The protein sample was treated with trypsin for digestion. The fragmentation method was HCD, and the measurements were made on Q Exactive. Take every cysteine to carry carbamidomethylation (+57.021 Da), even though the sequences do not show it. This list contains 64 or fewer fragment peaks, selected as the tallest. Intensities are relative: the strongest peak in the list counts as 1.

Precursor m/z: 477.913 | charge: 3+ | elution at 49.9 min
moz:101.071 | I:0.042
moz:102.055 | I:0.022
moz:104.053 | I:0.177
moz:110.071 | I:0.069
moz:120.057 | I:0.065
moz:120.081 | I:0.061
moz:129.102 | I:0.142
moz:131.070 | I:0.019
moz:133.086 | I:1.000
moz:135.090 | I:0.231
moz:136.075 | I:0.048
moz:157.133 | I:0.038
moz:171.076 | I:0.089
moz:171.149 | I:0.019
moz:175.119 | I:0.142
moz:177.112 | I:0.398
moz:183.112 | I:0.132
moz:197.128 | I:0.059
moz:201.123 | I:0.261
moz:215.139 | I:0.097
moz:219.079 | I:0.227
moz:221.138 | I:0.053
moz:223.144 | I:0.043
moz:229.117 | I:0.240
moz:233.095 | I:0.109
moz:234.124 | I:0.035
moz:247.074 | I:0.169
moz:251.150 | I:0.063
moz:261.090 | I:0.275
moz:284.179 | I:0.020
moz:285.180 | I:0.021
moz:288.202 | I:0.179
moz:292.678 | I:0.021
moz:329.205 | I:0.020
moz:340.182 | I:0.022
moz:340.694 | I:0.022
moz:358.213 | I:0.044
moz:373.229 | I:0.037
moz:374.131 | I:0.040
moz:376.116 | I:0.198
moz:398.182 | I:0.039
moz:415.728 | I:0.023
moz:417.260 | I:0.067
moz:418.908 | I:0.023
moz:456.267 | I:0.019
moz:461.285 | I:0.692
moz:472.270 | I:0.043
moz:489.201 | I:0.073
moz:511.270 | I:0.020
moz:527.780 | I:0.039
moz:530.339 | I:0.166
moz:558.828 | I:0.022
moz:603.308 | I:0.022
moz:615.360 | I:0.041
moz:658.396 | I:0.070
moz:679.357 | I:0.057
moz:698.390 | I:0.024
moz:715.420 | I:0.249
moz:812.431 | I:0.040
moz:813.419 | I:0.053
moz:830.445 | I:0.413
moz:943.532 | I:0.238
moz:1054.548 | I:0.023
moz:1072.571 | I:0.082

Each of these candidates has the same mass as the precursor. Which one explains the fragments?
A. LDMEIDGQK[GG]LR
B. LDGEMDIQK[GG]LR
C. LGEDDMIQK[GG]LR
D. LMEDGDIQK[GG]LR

(A)

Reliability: very high, 99%
Matched peaks: y1 (175.119) | y2 (288.202) | y3 (530.339) | y4 (658.396) | y5 (715.420) | y5++ (358.213) | y6 (830.445) | y6++ (415.728) | y7 (943.532) | y7++ (472.270) | y8 (1072.571) | b2 (229.117) | b4 (489.201) | y5-NH3 (698.390) | y6-H2O (812.431) | y6-NH3 (813.419) | y8-H2O++ (527.780) | a2 (201.123) | DME internal (376.116) | imm Q (101.071) | imm E (102.055) | imm M (104.053)